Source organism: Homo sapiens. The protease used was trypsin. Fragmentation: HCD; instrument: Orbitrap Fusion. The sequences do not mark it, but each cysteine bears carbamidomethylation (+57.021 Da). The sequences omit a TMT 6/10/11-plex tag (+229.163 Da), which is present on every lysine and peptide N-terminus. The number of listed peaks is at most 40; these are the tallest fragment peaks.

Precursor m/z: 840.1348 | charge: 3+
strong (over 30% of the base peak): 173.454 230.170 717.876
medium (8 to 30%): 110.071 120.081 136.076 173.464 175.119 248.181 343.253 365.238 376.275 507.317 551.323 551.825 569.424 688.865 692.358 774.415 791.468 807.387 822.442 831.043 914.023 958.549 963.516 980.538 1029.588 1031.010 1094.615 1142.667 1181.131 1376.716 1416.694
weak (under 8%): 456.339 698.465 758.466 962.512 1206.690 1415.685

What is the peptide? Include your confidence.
{"LLLEMEAIPKDDSTLSER": "99%"}

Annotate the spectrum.
mz,ion
175.119,y1+
692.358,y6+
807.387,y7+
1376.716,y10+
688.865,y10++
343.253,b1+
456.339,b2+
569.424,b3+
698.465,b4+
958.549,b6+
1029.588,b7+
1142.667,b8+
914.023,b12++
230.170,intact tag

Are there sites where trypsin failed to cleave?
Yes; the enzyme missed 1, after K10.

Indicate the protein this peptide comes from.
Coiled-coil domain-containing protein 146 (CCDC146, Q8IYE0), residues 388 to 405.

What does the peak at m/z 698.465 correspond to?
The annotation at m/z 698.465 is b4+, which stands for the first 4 residues (LLLE), charge 1+.

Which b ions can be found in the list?
b1, b2, b3, b4, b6, b7, b8 and b12.